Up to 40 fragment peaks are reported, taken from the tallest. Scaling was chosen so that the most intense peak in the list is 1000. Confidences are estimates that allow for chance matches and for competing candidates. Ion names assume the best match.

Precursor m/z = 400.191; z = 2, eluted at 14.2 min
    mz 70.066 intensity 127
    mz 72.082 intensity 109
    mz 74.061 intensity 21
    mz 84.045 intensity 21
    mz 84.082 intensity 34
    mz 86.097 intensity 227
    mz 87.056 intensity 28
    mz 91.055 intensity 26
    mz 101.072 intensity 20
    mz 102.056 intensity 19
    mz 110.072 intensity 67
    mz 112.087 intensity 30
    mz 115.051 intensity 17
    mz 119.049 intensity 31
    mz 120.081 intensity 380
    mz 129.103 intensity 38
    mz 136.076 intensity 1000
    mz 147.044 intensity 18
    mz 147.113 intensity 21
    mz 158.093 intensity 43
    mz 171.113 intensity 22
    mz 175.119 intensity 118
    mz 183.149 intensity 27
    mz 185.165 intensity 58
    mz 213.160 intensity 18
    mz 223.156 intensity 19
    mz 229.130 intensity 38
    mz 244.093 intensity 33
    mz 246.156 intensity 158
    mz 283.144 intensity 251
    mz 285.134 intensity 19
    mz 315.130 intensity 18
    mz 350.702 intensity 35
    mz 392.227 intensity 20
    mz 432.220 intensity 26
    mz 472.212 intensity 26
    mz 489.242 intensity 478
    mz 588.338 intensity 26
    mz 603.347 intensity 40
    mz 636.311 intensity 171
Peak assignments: y1 175.119, y2 246.156, y4 432.220, y5 489.242, y6 636.311, y1-NH3 158.093, y2-NH3 229.130, y5-NH3 472.212, a2 283.144, GG-CO internal 87.056, GG internal 115.051, GGE internal 244.093, GGEA internal 315.130, Imm-E-H2O 84.045, Imm-E 102.056, Imm-R-NH3 112.087, Imm-F 120.081, Imm-Y 136.076
Assignment: YFGGEAR (prob. 99%)
PTMs: none
Share of listed intensity explained: 74%
Backbone bonds with an ion: 5 of 6
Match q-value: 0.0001
Observed mass: 798.367 Da
Stretches of unproven order: G4-E5

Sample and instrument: Protein digestion was performed with trypsin. The experiment used HCD for fragmentation.